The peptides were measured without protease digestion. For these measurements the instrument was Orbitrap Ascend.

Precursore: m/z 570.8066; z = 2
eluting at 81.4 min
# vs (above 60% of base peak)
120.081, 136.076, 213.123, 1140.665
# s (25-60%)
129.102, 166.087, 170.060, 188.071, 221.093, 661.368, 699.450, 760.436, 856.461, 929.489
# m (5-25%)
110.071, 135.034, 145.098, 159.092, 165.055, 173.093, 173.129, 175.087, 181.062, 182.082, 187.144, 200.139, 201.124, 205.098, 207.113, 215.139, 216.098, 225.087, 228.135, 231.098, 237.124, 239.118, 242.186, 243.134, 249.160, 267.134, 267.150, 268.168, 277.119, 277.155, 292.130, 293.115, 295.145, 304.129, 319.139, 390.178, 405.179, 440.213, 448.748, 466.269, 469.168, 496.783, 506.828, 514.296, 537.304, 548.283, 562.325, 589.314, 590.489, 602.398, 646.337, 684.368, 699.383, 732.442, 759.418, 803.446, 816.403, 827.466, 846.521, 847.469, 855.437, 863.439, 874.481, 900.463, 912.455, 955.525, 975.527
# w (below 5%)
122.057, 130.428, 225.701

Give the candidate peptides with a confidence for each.
ATLGNFAKATF
Confidence: 0.99
Could also be: none found

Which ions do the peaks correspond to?
120.081 = F immonium | 856.461 = b9-H2O | 166.087 = y1 | 975.527 = b10 | 537.304 = y5 | 855.437 = y8 | 874.481 = b9 | 684.368 = y6 | 267.134 = y2 | 803.446 = b8 | 145.098 = a2 | 466.269 = y4 | 440.213 = b5-NH3 | 173.093 = b2 | 268.168 = b3-H2O